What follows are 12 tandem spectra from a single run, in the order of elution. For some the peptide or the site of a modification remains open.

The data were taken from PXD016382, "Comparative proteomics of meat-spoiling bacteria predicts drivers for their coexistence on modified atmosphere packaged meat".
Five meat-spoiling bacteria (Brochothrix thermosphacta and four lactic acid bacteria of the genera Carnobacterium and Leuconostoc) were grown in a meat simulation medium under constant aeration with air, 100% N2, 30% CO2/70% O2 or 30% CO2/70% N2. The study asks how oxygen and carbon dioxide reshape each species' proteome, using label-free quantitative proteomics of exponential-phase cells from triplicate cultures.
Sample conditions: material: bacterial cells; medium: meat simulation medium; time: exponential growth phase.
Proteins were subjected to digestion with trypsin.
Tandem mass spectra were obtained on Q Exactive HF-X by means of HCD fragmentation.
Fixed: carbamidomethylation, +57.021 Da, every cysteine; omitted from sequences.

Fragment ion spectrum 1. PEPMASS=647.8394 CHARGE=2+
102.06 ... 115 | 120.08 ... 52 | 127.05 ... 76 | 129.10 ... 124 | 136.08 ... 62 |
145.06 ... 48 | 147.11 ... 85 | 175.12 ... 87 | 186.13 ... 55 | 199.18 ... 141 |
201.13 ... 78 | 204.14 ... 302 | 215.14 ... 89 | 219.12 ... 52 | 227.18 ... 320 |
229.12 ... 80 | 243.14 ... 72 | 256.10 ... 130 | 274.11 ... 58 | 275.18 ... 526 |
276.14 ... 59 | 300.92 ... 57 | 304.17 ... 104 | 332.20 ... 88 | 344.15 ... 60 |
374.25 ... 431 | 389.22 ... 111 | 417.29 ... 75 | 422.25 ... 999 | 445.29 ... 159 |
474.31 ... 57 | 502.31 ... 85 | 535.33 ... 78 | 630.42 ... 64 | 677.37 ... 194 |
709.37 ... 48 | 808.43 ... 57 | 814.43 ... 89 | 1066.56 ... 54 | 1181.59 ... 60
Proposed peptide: IDDATQEIVYK (prob. 0.75)
Fragment matches: imm E at 102.06; y1-H2O at 129.10; imm Y at 136.08; y1 at 147.11; a2 at 201.13; b2 at 229.12; b3 at 344.15; y9 at 1066.56; y10 at 1181.59

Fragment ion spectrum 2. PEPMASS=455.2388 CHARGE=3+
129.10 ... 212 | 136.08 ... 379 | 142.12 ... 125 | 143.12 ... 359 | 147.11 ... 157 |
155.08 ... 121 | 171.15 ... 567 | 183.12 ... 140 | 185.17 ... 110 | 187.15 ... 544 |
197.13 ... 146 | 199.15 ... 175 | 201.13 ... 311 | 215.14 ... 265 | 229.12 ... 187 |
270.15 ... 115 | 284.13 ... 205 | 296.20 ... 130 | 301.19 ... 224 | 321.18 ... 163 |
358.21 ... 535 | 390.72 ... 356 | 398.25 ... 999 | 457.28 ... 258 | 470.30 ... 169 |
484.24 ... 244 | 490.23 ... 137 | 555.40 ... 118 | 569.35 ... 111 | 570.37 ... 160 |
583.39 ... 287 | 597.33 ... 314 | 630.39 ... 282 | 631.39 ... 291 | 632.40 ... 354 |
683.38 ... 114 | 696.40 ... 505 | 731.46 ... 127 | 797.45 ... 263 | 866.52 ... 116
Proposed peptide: GLTINSMHYTAR (prob. 0.50)
Fragment matches: imm Y at 136.08; a2 at 143.12; y8^2+ at 490.23

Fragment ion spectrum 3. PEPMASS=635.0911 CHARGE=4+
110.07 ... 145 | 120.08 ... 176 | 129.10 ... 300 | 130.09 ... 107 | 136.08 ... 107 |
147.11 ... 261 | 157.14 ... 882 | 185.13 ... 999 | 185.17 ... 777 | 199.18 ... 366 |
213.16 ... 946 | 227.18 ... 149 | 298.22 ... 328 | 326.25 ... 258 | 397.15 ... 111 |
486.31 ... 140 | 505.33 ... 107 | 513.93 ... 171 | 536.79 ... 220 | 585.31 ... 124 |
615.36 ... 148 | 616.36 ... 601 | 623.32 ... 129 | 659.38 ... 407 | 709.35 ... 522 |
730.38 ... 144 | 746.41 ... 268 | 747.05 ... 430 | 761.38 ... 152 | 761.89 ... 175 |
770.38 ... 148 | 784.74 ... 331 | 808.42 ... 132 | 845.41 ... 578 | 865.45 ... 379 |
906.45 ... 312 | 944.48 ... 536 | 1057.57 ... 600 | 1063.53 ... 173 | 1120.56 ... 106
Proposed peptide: LALLSGDHPGIVKDDVCSPGGSTIK as its M+1 isotope (prob. 0.90)
Fragment matches: imm H at 110.07; y1-H2O at 129.10; y1-NH3 at 130.09; y1 at 147.11; a2 at 157.14; b2 at 185.13; internal IV-CO at 185.17; internal LL-CO at 199.18; internal IV at 213.16; internal LL at 227.18; b3 at 298.22; internal SGDH at 397.15; y7 at 659.38; y21^3+ at 709.35; y8 at 746.41; y22^3+ at 747.05; y23^3+ at 784.74; y24^3+ at 808.42; y17^2+ at 865.45; y9 at 906.45; y21^2+ at 1063.53

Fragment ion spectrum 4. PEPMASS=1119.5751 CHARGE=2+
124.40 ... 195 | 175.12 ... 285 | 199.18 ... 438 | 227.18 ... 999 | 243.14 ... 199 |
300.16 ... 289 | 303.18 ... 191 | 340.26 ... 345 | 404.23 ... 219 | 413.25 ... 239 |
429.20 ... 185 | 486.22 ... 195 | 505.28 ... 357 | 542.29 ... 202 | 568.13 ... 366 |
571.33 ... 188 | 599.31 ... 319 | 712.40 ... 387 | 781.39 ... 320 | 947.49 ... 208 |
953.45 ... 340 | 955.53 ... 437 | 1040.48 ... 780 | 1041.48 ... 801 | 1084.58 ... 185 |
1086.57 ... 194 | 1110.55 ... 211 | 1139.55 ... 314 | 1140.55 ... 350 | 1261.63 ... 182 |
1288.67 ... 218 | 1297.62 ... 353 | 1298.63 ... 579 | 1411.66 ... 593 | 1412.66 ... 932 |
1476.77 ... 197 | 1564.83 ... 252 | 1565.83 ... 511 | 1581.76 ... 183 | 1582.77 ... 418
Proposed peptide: ILIADEGINGTVSGDFETTQR as its M+2 isotope (prob. 0.90); alternatively ILIADEGIN[+0.9840]GTVSGDFETTQR as its M+1 isotope (prob. 0.10)
The extra dalton could be deamidation or an isotope peak.
Fragment matches for the leading candidate: y1 at 175.12; a2 at 199.18; b2 at 227.18; internal IAD at 300.16; y2 at 303.18; b3 at 340.26; y3 at 404.23; internal LIAD at 413.25; internal IADE at 429.20; y4 at 505.28; b7 at 712.40; y6 at 781.39; y8 at 953.45; y9 at 1040.48; y9 isotope at 1041.48; y10 at 1139.55; y10 isotope at 1140.55; y12 at 1297.62; y12 isotope at 1298.63; y13 at 1411.66; y13 isotope at 1412.66

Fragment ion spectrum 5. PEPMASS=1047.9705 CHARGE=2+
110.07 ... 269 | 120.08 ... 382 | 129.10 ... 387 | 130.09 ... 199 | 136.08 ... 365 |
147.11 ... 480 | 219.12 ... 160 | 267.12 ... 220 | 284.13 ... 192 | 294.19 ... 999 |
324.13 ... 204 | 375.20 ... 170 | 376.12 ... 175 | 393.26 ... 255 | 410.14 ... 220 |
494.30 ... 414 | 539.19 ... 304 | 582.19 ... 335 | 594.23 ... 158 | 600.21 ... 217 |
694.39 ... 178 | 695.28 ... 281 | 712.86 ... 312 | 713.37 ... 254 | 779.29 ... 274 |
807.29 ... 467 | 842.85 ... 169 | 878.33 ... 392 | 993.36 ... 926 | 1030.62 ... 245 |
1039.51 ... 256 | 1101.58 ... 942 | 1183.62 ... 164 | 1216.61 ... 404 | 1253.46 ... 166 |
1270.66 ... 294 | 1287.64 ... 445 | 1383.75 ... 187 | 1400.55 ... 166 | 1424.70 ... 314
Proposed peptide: YMDEMHADPYFAETVFK as its M+1 isotope (prob. 0.99)
Fragment matches: imm H at 110.07; imm F at 120.08; y1-H2O at 129.10; y1-NH3 at 130.09; imm Y at 136.08; y1 at 147.11; internal FA at 219.12; a2 at 267.12; internal ADP at 284.13; y2 at 294.19; internal HAD at 324.13; internal MDE at 376.12; y3 at 393.26; b3 at 410.14; y4 at 494.30; b4 at 539.19; y6 at 694.39; y12^2+ at 712.86; b6 at 807.29; b7 at 878.33; b8 at 993.36; y9 at 1101.58; y10 at 1216.61; y11 at 1287.64; b11 at 1400.55; y12 at 1424.70

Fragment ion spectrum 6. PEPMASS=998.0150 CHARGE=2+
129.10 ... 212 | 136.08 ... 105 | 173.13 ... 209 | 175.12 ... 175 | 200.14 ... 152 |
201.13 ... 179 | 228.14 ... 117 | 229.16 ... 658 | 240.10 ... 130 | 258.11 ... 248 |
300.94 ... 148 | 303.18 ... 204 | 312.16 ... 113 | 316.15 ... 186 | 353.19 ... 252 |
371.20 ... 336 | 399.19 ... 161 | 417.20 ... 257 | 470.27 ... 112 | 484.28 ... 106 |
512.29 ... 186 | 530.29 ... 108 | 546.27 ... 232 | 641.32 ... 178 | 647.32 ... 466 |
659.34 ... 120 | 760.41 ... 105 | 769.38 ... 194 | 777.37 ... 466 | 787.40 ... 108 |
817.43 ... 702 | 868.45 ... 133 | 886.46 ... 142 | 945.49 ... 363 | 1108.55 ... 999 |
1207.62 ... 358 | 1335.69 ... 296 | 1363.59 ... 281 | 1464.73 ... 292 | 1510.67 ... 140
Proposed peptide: TVDTLEQVYQGITNEQR as its M+1 isotope (prob. 0.99)
Fragment matches: imm Y at 136.08; a2 at 173.13; y1 at 175.12; internal QV-CO at 200.14; b2 at 201.13; internal QV at 228.14; internal EQ-H2O at 240.10; internal EQ at 258.11; y2 at 303.18; b3 at 316.15; internal LEQ-H2O at 353.19; internal LEQ at 371.20; b4-H2O at 399.19; b4 at 417.20; internal LEQV at 470.27; b5 at 530.29; y4 at 546.27; b6-H2O at 641.32; y5 at 647.32; b6 at 659.34; y6 at 760.41; b7-H2O at 769.38; b7 at 787.40; y7 at 817.43; b8-H2O at 868.45; b8 at 886.46; y8 at 945.49; y9 at 1108.55; y10 at 1207.62; y11 at 1335.69; y12 at 1464.73

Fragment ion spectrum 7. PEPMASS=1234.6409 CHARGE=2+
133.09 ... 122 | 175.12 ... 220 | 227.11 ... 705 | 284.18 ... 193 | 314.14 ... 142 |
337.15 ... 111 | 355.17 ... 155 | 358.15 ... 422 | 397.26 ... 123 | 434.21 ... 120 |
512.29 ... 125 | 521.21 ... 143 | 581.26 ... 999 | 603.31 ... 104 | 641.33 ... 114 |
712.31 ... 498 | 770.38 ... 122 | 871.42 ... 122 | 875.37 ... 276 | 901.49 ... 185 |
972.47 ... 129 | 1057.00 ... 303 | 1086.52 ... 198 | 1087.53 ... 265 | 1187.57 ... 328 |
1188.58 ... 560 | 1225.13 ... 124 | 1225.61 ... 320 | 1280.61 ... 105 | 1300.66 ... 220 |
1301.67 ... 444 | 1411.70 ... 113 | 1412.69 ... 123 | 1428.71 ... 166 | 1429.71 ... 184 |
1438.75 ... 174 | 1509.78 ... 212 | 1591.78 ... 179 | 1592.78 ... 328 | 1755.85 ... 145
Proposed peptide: MQTEINGAIAHLTADNALAEIDR as its M+1 isotope (prob. 0.85); alternatively MQTEIN[+0.9840]GAIAHLTADNALAEIDR (prob. 0.05)
The extra dalton could be deamidation or an isotope peak.
Fragment matches for the leading candidate: y1 at 175.12; y5 at 603.31; y8 at 901.49; y10 at 1087.53; y11 at 1188.58; precursor-H2O^2+ at 1225.13; precursor-NH3^2+ at 1225.61; y12 at 1301.67; y13 at 1438.75; y14 at 1509.78

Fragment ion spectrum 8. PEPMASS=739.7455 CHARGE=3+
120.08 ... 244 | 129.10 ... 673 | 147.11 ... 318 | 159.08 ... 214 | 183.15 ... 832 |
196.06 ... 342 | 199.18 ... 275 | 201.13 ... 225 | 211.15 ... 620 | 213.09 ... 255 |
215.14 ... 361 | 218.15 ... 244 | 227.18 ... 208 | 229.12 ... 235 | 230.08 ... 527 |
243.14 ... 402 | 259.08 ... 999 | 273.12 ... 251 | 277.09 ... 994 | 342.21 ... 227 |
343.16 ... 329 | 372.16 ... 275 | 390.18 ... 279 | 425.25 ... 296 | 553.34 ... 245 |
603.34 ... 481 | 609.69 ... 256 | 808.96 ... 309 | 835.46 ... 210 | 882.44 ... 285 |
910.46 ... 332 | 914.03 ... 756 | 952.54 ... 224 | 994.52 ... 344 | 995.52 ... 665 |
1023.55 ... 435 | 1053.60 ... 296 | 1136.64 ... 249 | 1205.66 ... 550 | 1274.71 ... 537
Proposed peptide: EM[+15.9949]LPIVDKPTIQFIVEEAK as its M+1 isotope (prob. 0.90)
Fragment matches: imm F at 120.08; y1-H2O at 129.10; y1 at 147.11; y2-NH3 at 201.13; b2-CH4SO at 213.09; y2 at 218.15; b2-H2O at 259.08; b2 at 277.09; internal IVE at 342.21; b3-H2O at 372.16; b3 at 390.18; internal PIVD at 425.25; internal PIVDK at 553.34; y16^3+ at 609.69; y14^2+ at 808.96; y7 at 835.46; y16^2+ at 914.03; y11 at 1274.71

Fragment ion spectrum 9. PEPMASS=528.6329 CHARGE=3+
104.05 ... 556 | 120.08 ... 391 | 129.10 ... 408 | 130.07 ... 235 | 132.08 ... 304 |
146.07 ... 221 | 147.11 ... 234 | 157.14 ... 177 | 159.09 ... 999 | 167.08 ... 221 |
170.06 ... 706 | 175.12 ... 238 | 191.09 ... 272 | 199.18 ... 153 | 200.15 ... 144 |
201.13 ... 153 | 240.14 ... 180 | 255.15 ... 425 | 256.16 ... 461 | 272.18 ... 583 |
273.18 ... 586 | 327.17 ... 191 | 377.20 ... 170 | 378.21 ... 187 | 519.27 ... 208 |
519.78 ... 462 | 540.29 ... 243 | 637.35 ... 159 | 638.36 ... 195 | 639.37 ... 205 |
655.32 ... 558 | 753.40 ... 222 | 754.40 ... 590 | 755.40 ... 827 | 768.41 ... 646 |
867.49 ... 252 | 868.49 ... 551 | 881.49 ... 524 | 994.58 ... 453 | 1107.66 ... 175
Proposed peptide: MSGTVILLLDEVHR as its M+1 isotope (prob. 0.99)
Fragment matches: imm M at 104.05; y1 at 175.12; a2 at 191.09; y4 at 540.29; y5 at 655.32; y6 at 768.41; y7 at 881.49; y8 at 994.58; y9 at 1107.66

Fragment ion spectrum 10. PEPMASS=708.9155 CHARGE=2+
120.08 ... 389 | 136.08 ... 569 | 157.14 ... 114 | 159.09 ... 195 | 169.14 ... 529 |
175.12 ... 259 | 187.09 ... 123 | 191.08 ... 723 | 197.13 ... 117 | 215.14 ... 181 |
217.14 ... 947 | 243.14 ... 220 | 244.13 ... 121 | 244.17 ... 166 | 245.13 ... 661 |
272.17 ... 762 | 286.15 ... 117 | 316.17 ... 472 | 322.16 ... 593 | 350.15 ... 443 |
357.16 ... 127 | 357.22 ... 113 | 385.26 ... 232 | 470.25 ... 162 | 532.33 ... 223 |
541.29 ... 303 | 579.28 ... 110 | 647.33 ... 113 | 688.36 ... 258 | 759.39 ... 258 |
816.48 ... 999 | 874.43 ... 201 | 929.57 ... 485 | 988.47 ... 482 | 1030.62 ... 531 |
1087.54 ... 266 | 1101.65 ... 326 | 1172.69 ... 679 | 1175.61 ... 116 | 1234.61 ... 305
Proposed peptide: IMAATLGNLFIPR (prob. 0.99)
Fragment matches: imm F at 120.08; y1 at 175.12; internal TL-H2O at 197.13; internal TL at 215.14; a2 at 217.14; internal AAT at 244.13; b2 at 245.13; y2 at 272.17; b3 at 316.17; internal AATL at 357.22; y3 at 385.26; b5-H2O at 470.25; y4 at 532.33; y7 at 816.48; y8 at 929.57; y9 at 1030.62; y10 at 1101.65; y11 at 1172.69

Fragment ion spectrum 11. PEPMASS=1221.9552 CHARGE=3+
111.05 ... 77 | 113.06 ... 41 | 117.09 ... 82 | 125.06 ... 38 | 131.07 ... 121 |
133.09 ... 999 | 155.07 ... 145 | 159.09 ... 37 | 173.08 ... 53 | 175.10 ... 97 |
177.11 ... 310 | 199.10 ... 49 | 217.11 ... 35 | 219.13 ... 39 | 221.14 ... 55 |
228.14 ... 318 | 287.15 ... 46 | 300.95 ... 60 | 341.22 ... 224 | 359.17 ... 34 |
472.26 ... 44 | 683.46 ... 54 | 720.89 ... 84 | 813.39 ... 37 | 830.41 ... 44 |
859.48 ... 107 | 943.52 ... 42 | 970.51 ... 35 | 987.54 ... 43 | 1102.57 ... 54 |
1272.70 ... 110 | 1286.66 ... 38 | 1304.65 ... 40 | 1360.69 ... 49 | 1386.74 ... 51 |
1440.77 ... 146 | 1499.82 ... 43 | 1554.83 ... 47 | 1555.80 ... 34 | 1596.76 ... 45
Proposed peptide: INLMTEQIIDYTAEVTSWNPQLDQPTYTHLK as its M+1 isotope (prob. 0.70); alternatively INLMTEQIIDYTAEVTSWN[+0.9840]PQLDQPTYTHLK (prob. 0.15)
The extra dalton could be deamidation or an isotope peak.
Fragment matches for the leading candidate: imm W at 159.09; b2 at 228.14; b3 at 341.22; y12^2+ at 720.89; b7-NH3 at 813.39; y7 at 859.48; y8-NH3 at 970.51; y8 at 987.54; y9 at 1102.57; y23^2+ at 1360.69; y12 at 1440.77

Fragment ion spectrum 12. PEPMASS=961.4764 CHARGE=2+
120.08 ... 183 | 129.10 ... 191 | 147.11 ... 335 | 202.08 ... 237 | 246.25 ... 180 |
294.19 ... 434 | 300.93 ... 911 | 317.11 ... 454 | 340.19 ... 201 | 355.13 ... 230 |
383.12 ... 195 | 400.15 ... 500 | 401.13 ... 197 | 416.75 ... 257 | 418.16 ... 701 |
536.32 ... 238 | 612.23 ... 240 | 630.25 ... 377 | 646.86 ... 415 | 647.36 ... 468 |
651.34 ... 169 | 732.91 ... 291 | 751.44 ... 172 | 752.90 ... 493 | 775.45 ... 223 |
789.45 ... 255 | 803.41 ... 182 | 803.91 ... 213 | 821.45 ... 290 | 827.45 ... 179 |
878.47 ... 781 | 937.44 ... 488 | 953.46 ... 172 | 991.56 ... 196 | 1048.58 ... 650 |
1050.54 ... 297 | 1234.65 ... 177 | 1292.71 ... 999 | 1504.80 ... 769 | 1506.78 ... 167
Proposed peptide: SNN[+0.9840]TPDPFGLGGLDELFK (prob. 0.65); alternatively SN[+0.9840]NTPDPFGLGGLDELFK (prob. 0.30)
The site of the modification is ambiguous.
Fragment matches for the leading candidate: imm F at 120.08; y1-H2O at 129.10; y1 at 147.11; b2 at 202.08; y2 at 294.19; b3 at 317.11; b4-H2O at 400.15; b4-NH3 at 401.13; b4 at 418.16; y4 at 536.32; b6-H2O at 612.23; b6 at 630.25; y12^2+ at 646.86; y12^2+ isotope at 647.36; y5 at 651.34; y14^2+ at 752.90; y15^2+ at 803.41; y15^2+ isotope at 803.91; y7 at 821.45; y8 at 878.47; y9 at 991.56; y10 at 1048.58; y12 at 1292.71; y14 at 1504.80